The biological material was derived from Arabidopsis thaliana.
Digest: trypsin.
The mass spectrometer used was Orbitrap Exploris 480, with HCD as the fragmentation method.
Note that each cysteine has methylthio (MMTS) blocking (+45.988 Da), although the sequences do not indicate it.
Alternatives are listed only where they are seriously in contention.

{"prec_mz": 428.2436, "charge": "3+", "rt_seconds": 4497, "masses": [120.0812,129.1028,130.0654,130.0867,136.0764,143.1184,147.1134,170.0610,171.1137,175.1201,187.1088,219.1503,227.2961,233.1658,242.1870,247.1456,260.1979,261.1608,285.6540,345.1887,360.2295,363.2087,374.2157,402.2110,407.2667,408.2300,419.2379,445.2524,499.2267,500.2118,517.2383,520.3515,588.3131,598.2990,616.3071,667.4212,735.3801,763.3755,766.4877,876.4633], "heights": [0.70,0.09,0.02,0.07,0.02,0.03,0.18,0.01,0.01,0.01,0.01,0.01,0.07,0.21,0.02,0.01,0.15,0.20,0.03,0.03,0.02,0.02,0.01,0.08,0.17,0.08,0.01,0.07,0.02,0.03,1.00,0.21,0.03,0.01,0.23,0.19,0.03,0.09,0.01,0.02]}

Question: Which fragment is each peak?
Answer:
* 147.1134 = y1
* 260.1979 = y2
* 407.2667 = y3
* 520.3515 = y4
* 667.4212 = y5
* 766.4877 = y6
* 345.1887 = b3
* 402.2110 = b4
* 517.2383 = b5
* 616.3071 = b6
* 763.3755 = b7
* 876.4633 = b8
* 129.1028 = y1-H2O
* 130.0867 = y1-NH3
* 242.1870 = y2-H2O
* 499.2267 = b5-H2O
* 500.2118 = b5-NH3
* 598.2990 = b6-H2O
* 374.2157 = a4
* 588.3131 = a6
* 735.3801 = a7
* 219.1503 = VF-CO internal
* 233.1658 = FL-CO internal
* 247.1456 = VF internal
* 261.1608 = FL internal
* 360.2295 = VFL internal
* 408.2300 = FLF internal
* 120.0812 = imm(F)

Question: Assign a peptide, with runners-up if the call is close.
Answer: RTSGDVFLFIK (confidence 99%)

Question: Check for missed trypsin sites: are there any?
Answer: Yes: after R1 (1 in all).

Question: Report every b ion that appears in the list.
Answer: b3, b4, b5, b6, b7 and b8.

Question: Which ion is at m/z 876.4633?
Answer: m/z: 876.4633 | Ion: b8 | Description: the first 8 residues (RTSGDVFL), charge 1+

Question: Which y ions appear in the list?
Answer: y1, y2, y3, y4, y5 and y6.